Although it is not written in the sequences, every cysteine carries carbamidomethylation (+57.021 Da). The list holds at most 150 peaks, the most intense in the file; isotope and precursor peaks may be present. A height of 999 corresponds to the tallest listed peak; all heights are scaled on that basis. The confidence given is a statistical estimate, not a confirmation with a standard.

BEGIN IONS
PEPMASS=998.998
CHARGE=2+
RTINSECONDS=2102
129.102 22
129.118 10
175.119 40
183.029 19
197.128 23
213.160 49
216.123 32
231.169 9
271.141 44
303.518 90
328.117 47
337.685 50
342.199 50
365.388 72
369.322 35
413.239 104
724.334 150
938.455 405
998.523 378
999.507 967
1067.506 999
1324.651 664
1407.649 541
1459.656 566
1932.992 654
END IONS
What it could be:
1. IVEALM[Oxidation]EKETLTGDEFR, 99%
Mods: oxidation on M6; Molecular formula: C86H141N21O31S; Share of listed intensity explained: 41%; Cleavages seen: 8 of 16; From protein: AAA+ ATPase domain-containing protein (CHLRE_17g720050v5, A8J6C7); Protein positions: 637-653; Order taken from the database: I1-V2, L5-M6, E7-K8, T10-L11, T12-F16
Peak annotations: y1+ at 175.119; b2+ at 213.160; b3+ at 342.199; b4+ at 413.239; y6+ at 724.334; y8+ at 938.455; y9+ at 1067.506; y11+ at 1324.651

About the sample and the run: Sample source (organism): Chlamydomonas reinhardtii. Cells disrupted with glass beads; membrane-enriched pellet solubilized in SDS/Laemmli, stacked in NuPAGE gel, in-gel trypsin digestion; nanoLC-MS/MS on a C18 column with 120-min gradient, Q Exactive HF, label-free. Recorded for this sample: material: cells, membrane-enriched pellet; treatment: control (UV-B blocked); time: 16 h; medium: High Salt Medium. The peptides come from proteins digested with trypsin. Mass spectrometer used: Q Exactive HF.